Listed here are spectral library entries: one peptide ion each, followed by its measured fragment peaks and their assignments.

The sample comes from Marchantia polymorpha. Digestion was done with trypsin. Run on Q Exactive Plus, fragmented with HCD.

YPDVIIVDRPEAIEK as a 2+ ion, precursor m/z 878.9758
101.071;0.11
110.071;0.12
120.080;0.11
129.102;0.71 [y1-H2O]
130.086;0.16 [y1-NH3]
136.075;0.37 [immonium Y]
143.117;0.07
147.112;0.35 [y1]
173.091;0.13
173.127;0.10
175.118;0.41
183.149;0.09
199.108;0.11 [PE-CO internal]
213.086;0.25 [PD internal]
213.158;0.09 [VI internal]
227.102;0.10 [PE internal]
233.128;0.16 [a2]
244.165;0.09
258.145;0.23 [y2-H2O]
261.123;0.15 [b2]
271.140;0.16
276.154;0.26 [y2]
284.161;0.09
312.154;0.56 [PDV internal]
376.147;0.44 [b3]
397.246;0.07
425.238;0.23 [PDVI internal]
447.221;0.32 [a4]
460.277;0.09 [y4]
475.217;0.53 [b4]
538.322;0.14 [PDVII internal]
543.282;0.07
560.306;0.28 [a5]
568.836;0.12
588.302;0.31 [b5]
673.393;0.11 [a6]
684.861;0.07 [b12++]
686.374;0.09 [y6]
691.402;0.24 [y12++]
701.387;0.19 [b6]
741.398;0.08 [b13++]
748.919;0.17 [y13++]
773.377;0.15
797.443;0.79 [y14++]
805.924;0.14 [b14++]
821.897;0.09
840.414;0.08
842.471;0.31 [y7]
869.412;0.07
869.959;0.14 [precursor-H2O++]
915.487;0.10 [b8]
957.493;0.27 [y8]
1041.542;0.09
1056.568;0.67 [y9]
1136.637;0.13
1169.648;1.00 [y10]
1204.581;0.08
1282.730;0.74 [y11]
1297.674;0.09 [b11]
1368.702;0.15 [b12]
1381.785;0.08 [y12]
1481.797;0.23 [b13]
1496.844;0.28 [y13]
1610.838;0.13 [b14]
Estimated probability: 99%